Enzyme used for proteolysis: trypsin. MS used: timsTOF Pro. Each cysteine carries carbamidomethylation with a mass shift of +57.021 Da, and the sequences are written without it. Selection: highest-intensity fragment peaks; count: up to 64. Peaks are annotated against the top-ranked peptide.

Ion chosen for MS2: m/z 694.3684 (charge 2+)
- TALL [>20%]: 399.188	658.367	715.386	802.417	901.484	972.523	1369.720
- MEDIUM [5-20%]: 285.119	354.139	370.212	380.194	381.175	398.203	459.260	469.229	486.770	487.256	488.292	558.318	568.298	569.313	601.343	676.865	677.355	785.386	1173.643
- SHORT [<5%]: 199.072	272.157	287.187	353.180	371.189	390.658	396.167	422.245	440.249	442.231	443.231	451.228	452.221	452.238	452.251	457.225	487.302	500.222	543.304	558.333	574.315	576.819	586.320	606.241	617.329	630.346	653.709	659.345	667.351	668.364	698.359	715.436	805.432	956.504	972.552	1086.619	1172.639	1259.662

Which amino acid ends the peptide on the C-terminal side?
Arginine (R).

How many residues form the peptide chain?
It has 15 residues.

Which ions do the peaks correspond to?
487.302 is y4 | 601.343 is y6 +GG | 658.367 is y7 +G | 715.386 is y8 +G | 802.417 is y9 +S | 901.484 is y10 +V | 972.523 is y11 +A | 486.770 is y11++ | 543.304 is y12++ +I | 1172.639 is y13 +S | 1259.662 is y14 +S | 630.346 is y14++ | 487.256 is b5 | 586.320 is b6 +V | 698.359 is y8-NH3 | 785.386 is y9-NH3 | 199.072 is b2-NH3 | 285.119 is b3-H2O | 398.203 is b4-H2O | 399.188 is b4-NH3 | 568.298 is b6-H2O | 459.260 is a5 | 370.212 is GPSK internal

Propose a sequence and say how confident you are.
QSSIAVSGGGGPSKR (near certain, 99%)

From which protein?
Heme transporter BhuA (bhuA, Q576D7), residues 79 to 93.